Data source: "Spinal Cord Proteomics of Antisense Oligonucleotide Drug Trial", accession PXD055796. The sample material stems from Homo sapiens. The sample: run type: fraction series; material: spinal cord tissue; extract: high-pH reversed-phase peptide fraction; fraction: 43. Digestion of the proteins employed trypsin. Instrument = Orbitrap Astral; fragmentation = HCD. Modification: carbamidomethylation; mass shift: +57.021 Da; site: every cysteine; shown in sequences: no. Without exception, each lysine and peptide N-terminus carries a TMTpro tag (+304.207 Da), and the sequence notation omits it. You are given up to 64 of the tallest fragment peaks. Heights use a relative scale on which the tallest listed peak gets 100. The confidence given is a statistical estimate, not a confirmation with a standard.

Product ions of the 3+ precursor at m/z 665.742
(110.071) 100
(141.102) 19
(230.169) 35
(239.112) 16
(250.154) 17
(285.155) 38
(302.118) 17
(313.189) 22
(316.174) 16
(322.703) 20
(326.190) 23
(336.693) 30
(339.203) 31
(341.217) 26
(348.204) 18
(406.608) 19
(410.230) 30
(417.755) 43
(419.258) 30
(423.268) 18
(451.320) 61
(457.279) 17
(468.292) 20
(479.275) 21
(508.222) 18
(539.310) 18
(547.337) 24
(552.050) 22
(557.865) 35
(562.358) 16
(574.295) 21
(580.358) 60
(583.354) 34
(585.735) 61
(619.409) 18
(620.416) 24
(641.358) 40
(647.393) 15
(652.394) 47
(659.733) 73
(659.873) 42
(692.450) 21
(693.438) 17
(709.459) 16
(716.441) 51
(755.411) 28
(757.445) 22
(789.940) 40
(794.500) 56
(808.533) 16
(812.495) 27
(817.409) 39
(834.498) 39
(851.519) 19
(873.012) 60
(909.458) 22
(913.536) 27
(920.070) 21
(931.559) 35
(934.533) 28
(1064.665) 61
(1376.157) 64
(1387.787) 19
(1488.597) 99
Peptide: SFLVTVIHTLEK
Reliability: almost certain, 99%
PTMs: only the fixed ones
Elemental formula: C81[13C]14H157N17[15N]4O24
Intensity explained: 30%
Protein's organism: Homo sapiens
Order taken from the database: S1-F2, V4-I7
Peak labels:
  451.320 y1 +K
  580.358 y2 +E
  693.438 y3 +L
  794.500 y4 +T
  931.559 y5 +H
  539.310 b2 +SF
  652.394 b3 +L
  1064.665 b7
  562.358 y2-H2O
  913.536 y5-H2O
  457.279 y5-H2O^2
  834.498 b5-H2O
  659.733 precursor-H2O^3
  110.071 imm. H